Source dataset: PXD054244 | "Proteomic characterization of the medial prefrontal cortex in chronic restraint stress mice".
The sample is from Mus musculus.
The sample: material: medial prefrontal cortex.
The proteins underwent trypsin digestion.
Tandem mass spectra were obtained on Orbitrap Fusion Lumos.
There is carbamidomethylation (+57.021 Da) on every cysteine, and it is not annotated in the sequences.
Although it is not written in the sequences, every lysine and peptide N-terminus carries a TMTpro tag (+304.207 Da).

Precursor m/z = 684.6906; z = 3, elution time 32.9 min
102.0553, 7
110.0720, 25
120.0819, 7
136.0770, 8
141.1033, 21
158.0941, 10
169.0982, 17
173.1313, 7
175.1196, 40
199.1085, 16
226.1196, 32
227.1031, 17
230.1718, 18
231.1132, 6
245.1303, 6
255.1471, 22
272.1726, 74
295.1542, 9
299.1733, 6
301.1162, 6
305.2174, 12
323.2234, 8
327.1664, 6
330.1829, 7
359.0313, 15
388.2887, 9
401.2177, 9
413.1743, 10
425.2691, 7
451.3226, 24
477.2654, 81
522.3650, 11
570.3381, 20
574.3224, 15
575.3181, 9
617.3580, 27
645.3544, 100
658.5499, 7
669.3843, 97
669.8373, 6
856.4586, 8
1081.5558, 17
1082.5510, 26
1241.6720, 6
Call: GDPAPAGTPEADPFLHR
Match confidence: probable, 90%
Molecular formula: C85[13C]7H139N23[15N]2O28
Calculated monoisotopic mass: 2051.0397 Da
Intensity explained: 64%
Bonds covered: 7 of 16
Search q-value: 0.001
Protein match: Calcium binding protein 1 (Cabp1, D3Z1M4)
Protein positions: 171-187
Taxon: Mus musculus
Residues whose order the peaks leave open: G1-D2, P5-T8, P9-D12, P13-F14, L15-H16
Annotation: 645.3544 = b4, 669.3843 = y5, 477.2654 = b2, 175.1196 = y1, 226.1196 = internal PAG, 617.3580 = a4, 110.0720 = immonium H, 141.1033 = internal PA-CO, 227.1031 = internal PE, 1081.5558 = y9, 169.0982 = internal PA, 199.1085 = internal TP, 574.3224 = b3, 305.2174 = cleaved tag, 158.0941 = y1-NH3, 295.1542 = y2-NH3, 425.2691 = y3, 120.0819 = immonium F, 102.0553 = immonium E, 245.1303 = internal PF, 327.1664 = internal PAGT